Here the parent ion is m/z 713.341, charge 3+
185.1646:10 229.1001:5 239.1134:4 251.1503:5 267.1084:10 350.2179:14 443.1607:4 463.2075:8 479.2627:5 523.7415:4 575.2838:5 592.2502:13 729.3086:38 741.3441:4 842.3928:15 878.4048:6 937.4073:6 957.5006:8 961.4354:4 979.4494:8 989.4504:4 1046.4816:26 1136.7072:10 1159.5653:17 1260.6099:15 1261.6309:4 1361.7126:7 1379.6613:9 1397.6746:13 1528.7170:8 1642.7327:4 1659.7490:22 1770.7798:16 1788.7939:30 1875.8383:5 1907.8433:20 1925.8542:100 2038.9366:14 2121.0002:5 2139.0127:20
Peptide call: VLHEMMHTLGFLHEQC(cam)R
ID confidence: confident
Calculated monoisotopic mass: 2137.0020 Da
From protein: Metalloendopeptidase (NEMVEDRAFT_v1g81511, A7RH19)
Location: 67-83
Organism: Nematostella vectensis
Precursor neutral mass: 2137.001 Da
Assigned peaks:
185.1646: a2
239.1134: internal HT
251.1503: internal LH
267.1084: internal HE
350.2179: b3
463.2075: y3
479.2627: b4
523.7415: y8(2+)
575.2838: b10(2+)
592.2502: y4
729.3086: y5
741.3441: b6
842.3928: y6
878.4048: b7
961.4354: b8-18
979.4494: b8
989.4504: y7
1046.4816: y8
1159.5653: y9
1260.6099: y10
1379.6613: y11-18
1397.6746: y11
1528.7170: y12
1642.7327: y13-17
1659.7490: y13
1770.7798: y14-18
1788.7939: y14
1907.8433: y15-18
1925.8542: y15
2038.9366: y16

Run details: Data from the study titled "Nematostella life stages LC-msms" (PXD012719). This sample is of Nematostella vectensis origin. The protease here was trypsin. The instrument was Q Exactive. Where isotope peaks gave a fragment's charge, it was converted to its singly charged m/z.